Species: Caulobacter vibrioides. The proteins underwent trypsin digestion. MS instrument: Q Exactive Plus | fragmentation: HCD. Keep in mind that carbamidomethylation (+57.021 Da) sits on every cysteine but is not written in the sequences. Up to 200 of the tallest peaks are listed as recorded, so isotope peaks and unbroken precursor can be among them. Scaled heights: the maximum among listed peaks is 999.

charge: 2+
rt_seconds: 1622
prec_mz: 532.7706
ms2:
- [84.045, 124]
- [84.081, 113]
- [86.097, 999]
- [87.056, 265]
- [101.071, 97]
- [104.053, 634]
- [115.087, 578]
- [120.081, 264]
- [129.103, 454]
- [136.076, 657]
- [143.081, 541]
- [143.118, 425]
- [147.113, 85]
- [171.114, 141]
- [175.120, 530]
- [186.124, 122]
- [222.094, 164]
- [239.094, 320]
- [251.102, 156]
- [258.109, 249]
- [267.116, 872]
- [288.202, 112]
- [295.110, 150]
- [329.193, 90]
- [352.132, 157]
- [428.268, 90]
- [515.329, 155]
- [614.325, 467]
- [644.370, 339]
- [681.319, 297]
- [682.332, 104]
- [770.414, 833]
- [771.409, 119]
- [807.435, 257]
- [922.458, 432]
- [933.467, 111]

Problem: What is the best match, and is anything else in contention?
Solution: AADYEQVLR
Confidence: firm
Other candidates: none in contention

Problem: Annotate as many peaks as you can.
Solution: 84.045 = immonium E-H2O, 86.097 = immonium L/I, 101.071 = immonium Q, 115.087 = a2, 136.076 = immonium Y, 143.081 = b2, 175.120 = y1, 258.109 = b3, 288.202 = y2, 515.329 = y4, 644.370 = y5, 807.435 = y6, 922.458 = y7
Likely co-fragmented peptide: MYGVGEVGPR, 2+, precursor 532.77. Ions: 295.110 = b2, 329.193 = y3, 352.132 = b3, 614.325 = y6, 770.414 = y8